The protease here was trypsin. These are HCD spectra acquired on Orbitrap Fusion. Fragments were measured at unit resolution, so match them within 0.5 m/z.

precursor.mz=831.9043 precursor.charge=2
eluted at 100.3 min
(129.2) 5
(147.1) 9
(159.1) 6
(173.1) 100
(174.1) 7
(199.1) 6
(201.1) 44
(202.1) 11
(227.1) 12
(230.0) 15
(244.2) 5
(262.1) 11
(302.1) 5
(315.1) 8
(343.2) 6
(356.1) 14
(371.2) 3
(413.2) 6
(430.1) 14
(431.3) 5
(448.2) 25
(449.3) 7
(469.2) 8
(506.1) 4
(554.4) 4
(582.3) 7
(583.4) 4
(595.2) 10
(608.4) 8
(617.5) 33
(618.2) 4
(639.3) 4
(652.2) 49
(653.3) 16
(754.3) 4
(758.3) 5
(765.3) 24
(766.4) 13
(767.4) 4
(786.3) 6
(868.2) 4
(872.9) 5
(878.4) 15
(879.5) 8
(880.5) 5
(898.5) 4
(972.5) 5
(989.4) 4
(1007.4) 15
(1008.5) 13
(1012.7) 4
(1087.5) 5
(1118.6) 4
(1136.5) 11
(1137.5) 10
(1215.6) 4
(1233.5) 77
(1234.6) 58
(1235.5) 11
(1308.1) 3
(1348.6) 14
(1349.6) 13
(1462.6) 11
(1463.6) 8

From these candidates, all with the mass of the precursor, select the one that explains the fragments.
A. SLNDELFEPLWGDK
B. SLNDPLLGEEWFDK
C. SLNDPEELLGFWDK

Option C: SLNDPEELLGFWDK. b and y ions matched: 10 for A, 11 for B and 18 for C.

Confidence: 99%
Ions assigned:
| m/z | ion |
|---|---|
| 129.2 | y1-H2O |
| 147.1 | y1 |
| 159.1 | imm W |
| 173.1 | a2 |
| 201.1 | b2 |
| 244.2 | y2-H2O |
| 262.1 | y2 |
| 315.1 | b3 |
| 413.2 | b4-NH3 |
| 430.1 | b4 |
| 431.3 | b4 iso1 |
| 448.2 | y3 |
| 449.3 | y3 iso1 |
| 595.2 | y4 |
| 608.4 | y10-H2O++ |
| 617.5 | y10++ |
| 639.3 | b6-NH3 |
| 652.2 | y5 |
| 653.3 | y5 iso1 |
| 765.3 | y6 |
| 766.4 | y6 iso1 |
| 878.4 | y7 |
| 879.5 | y7 iso1 |
| 898.5 | b8 |
| 989.4 | y8-H2O |
| 1007.4 | y8 |
| 1118.6 | y9-H2O |
| 1136.5 | y9 |
| 1137.5 | y9 iso1 |
| 1233.5 | y10 |
| 1234.6 | y10 iso1 |
| 1348.6 | y11 |
| 1349.6 | y11 iso1 |
| 1462.6 | y12 |
| 1463.6 | y12 iso1 |